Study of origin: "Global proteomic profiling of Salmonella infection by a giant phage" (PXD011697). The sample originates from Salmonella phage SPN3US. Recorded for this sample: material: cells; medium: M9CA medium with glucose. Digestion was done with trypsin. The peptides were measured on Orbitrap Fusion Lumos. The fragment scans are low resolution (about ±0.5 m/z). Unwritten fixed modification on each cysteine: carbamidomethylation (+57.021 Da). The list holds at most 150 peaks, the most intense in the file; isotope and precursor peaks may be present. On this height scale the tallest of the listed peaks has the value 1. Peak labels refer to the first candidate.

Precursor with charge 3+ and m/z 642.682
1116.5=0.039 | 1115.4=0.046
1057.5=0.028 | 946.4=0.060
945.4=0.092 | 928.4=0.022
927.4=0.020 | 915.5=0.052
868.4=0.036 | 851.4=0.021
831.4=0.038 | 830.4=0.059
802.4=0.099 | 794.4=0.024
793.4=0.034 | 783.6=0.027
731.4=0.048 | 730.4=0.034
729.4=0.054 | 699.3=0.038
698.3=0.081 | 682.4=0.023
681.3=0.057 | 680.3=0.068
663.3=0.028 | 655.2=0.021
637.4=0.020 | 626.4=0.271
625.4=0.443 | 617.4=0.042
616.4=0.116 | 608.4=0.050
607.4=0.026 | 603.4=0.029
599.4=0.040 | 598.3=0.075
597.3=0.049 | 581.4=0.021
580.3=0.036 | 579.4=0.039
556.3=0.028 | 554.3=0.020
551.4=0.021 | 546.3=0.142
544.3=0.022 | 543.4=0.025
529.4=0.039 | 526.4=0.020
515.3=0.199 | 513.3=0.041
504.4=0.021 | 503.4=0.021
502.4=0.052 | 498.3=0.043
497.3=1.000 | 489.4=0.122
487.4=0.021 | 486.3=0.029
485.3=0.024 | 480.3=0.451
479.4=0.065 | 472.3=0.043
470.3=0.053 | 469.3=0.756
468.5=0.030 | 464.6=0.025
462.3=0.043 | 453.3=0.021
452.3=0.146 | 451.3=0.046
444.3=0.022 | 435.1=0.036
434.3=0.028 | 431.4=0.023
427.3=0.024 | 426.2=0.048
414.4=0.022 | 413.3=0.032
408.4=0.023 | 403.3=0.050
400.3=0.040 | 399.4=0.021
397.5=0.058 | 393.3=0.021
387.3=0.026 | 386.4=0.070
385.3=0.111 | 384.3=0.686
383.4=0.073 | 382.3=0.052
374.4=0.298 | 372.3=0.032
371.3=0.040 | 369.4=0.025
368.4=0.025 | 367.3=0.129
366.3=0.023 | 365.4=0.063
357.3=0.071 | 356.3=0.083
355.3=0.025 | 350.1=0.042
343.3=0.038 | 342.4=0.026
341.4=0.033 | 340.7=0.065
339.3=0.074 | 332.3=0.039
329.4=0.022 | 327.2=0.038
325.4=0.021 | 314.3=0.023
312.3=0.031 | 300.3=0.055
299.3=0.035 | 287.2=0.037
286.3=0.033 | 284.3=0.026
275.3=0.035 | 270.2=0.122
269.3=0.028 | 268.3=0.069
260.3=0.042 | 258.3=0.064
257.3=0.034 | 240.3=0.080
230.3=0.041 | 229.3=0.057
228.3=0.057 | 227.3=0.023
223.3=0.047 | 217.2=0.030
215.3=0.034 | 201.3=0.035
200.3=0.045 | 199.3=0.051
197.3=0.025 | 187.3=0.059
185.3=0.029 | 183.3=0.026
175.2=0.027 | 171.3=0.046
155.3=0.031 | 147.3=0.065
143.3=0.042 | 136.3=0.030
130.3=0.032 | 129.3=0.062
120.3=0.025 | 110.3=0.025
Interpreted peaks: 240.3 a2; 382.3 b3; 452.3 b4-NH3; 453.3 b4-NH3+i; 469.3 b4; 470.3 b4+i; 502.4 y4; 503.4 y4+i; 597.3 b5; 616.4 y5; 617.4 y5+i; 698.3 b6; 699.3 b6+i; 868.4 b8; 945.4 y8; 946.4 y8+i
Hits:
1) (+26)-QINSQTLGLDTLNVQQK (90%)
Cleavages seen: 8 of 16
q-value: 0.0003
Observed mass: 1925.024 Da